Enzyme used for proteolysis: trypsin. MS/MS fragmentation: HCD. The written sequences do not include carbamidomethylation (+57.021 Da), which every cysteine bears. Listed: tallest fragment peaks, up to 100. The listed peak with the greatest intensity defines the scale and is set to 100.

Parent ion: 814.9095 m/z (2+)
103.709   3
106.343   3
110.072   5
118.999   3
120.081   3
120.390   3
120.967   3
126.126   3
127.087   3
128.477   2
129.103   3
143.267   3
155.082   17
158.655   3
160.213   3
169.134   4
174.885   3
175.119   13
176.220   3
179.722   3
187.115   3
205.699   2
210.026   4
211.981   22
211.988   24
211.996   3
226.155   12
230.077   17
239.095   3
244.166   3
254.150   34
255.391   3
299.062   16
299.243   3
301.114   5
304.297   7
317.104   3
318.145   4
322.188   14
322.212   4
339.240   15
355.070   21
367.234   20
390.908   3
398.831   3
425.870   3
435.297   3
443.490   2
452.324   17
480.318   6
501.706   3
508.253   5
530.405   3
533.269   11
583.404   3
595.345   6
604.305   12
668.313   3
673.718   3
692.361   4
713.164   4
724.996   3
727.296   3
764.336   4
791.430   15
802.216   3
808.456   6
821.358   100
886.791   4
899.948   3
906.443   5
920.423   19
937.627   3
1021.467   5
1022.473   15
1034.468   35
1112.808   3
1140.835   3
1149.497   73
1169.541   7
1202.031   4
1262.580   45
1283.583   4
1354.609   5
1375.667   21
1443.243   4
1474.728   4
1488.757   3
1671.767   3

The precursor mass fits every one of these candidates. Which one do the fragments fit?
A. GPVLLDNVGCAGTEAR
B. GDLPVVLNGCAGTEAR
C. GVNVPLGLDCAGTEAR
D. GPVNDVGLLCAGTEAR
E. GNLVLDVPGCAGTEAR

Answer: A
Matched b and y ions: 17 for A, 6 for B, 4 for C, 8 for D and 6 for E.

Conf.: 0.99
Labelled peaks: y1 +R 175.119, y5 533.269, y6 +A 604.305, y7 +C 764.336, y8 +G 821.358, y9 +V 920.423, y10 +N 1034.468, y11 +D 1149.497, y12 +L 1262.580, y13 +L 1375.667, y14 +V 1474.728, b2 +GP 155.082, b3 +V 254.150, b4 +L 367.234, b5 +L 480.318, b6 +D 595.345, b8 +NV 808.456, b7-NH3 692.361, b8-NH3 791.430, a2 127.087, a3 226.155, a4 339.240, a5 452.324, DN internal 230.077